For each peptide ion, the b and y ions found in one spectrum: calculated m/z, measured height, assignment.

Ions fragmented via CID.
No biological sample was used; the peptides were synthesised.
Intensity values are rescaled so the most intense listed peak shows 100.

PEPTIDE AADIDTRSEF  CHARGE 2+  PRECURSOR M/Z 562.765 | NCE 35
166.086 15 y1
258.108 41 b3
295.129 3 y2
371.193 23 b4
372.188 5 b7++
382.161 9 y3
415.704 8 b8++
434.214 3 y7++
480.225 69 b9++
486.219 17 b5
491.727 15 y8++
527.246 11 y9++
538.262 13 y4
587.267 6 b6
639.310 30 y5
743.368 22 b7
754.337 100 y6
830.400 14 b8
867.421 21 y7
959.443 78 b9
982.448 34 y8

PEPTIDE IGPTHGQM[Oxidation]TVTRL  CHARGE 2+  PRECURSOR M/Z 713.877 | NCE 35
288.203 3 y2
369.213 2 b4
389.251 10 y3
432.734 1 y7++
461.245 2 y8++
470.221 3 b9++
488.319 19 y4
506.272 25 b5
529.774 32 y9++
563.294 13 b6
570.279 1 b11++
580.298 6 y10++
589.367 8 y5
628.824 100 y11++
648.330 51 b12++
657.335 95 y12++
691.352 16 b7
736.402 6 y6
838.388 3 b8
864.461 10 y7
921.482 61 y8
1038.504 7 b10
1058.541 22 y9
1139.551 3 b11
1159.589 5 y10
1256.642 2 y11

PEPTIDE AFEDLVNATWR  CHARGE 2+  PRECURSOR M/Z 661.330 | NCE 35
219.113 6 b2
348.155 4 b3
361.198 38 y2
373.701 2 y6++
430.243 3 y7++
462.246 48 y3
463.182 14 b4
533.283 29 y4
552.278 18 y9++
576.266 45 b5
625.812 8 y10++
647.326 100 y5
675.335 42 b6
746.394 75 y6
789.378 16 b7
859.478 13 y7
860.415 39 b8
961.463 27 b9
974.505 23 y8
1103.548 19 y9
1147.542 7 b10

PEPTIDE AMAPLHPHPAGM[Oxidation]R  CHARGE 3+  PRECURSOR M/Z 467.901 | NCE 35
175.119 10 y1
203.085 14 b2
274.122 10 b3
379.176 2 y3
391.192 6 y7++
428.218 1 b8++
450.213 3 y4
459.722 6 y8++
516.264 2 y9++
547.266 2 y5
564.790 50 y10++
600.309 100 y11++
621.318 3 b6
665.829 3 y12++
781.377 2 y7
855.429 2 b8

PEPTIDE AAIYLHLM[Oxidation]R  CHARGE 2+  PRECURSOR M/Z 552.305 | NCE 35
175.119 14 y1
256.166 25 b3
286.652 12 y4++
322.154 19 y2
343.194 11 y5++
391.732 19 b7++
419.229 42 b4
424.726 65 y6++
435.238 35 y3
465.249 8 b8++
481.268 75 y7++
516.787 30 y8++
532.313 32 b5
572.297 100 y4
669.372 28 b6
685.381 73 y5
782.456 21 b7
848.445 58 y6
929.491 12 b8
961.529 8 y7

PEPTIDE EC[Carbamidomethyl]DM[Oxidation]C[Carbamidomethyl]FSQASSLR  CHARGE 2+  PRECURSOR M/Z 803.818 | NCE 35
288.203 11 y2
290.081 3 b2
331.185 7 y6++
375.235 28 y3
448.235 1 y8++
462.267 72 y4
528.251 6 y9++
533.304 82 y5
552.143 7 b4
601.768 12 y10++
659.282 18 y11++
661.363 35 y6
712.174 14 b5
739.297 88 y12++
748.395 100 y7
859.242 4 b6
895.463 28 y8
946.274 1 b7
1055.494 31 y9
1074.333 8 b8
1145.370 12 b9
1202.529 4 y10
1232.402 3 b10
1317.556 4 y11
1432.518 8 b12
1477.587 4 y12

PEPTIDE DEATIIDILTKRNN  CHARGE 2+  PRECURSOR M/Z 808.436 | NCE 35
245.077 11 b2
316.114 10 b3
403.205 18 y3
417.162 18 b4
429.761 6 y7++
487.275 4 y8++
530.246 20 b5
531.300 20 y4
543.817 12 y9++
600.359 17 y10++
607.337 4 b11++
632.347 51 y5
643.330 75 b6
650.883 24 y11++
685.388 25 b12++
686.401 47 y12++
742.409 68 b13++
745.432 68 y6
750.923 54 y13++
758.357 24 b7
858.516 100 y7
871.441 12 b8
973.543 84 y8
984.525 7 b9
1085.573 6 b10
1086.627 99 y9
1199.711 21 y10
1300.758 8 y11
1369.769 4 b12
1371.795 2 y12

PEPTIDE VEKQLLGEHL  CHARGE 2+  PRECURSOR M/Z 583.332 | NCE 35
229.118 11 b2
269.161 26 y2
357.213 8 b3
398.203 5 y3
449.256 2 b8++
455.225 95 y4
469.277 100 y8++
485.272 28 b4
517.785 89 b9++
533.798 28 y9++
568.309 55 y5
598.356 13 b5
681.393 54 y6
711.440 43 b6
768.461 4 b7
809.452 42 y7
897.504 18 b8
937.547 33 y8
1034.563 1 b9
1066.589 2 y9

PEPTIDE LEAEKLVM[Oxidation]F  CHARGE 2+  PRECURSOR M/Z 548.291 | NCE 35
166.086 4 y1
243.134 40 b2
313.122 36 y2
314.171 9 b3
412.190 8 y3
427.228 2 y7++
443.214 10 b4
465.752 55 b8++
491.749 2 y8++
525.274 8 y4
571.309 4 b5
653.369 9 y5
684.393 9 b6
782.412 13 y6
783.461 51 b7
853.449 100 y7
930.496 16 b8
982.491 4 y8

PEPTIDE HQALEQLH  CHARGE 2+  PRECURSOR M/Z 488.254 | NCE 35
156.077 36 y1
266.125 39 b2
269.161 15 y2
290.148 2 b5++
320.177 4 y5++
337.162 7 b3
354.177 2 b6++
355.695 2 y6++
397.219 33 y3
410.719 34 b7++
419.725 8 y7++
450.246 11 b4
526.262 11 y4
579.289 12 b5
639.346 18 y5
707.347 20 b6
710.383 100 y6
820.431 88 b7
838.442 24 y7

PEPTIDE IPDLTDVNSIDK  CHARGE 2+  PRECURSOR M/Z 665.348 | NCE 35
262.140 2 y2
326.171 7 b3
439.255 2 b4
462.256 2 y4
540.303 2 b5
576.299 4 y5
608.806 100 y11++
655.330 4 b6
675.367 6 y6
754.398 1 b7
790.394 10 y7
891.442 20 y8
1004.526 8 y9
1119.553 13 y10
1183.584 2 b11
1216.606 5 y11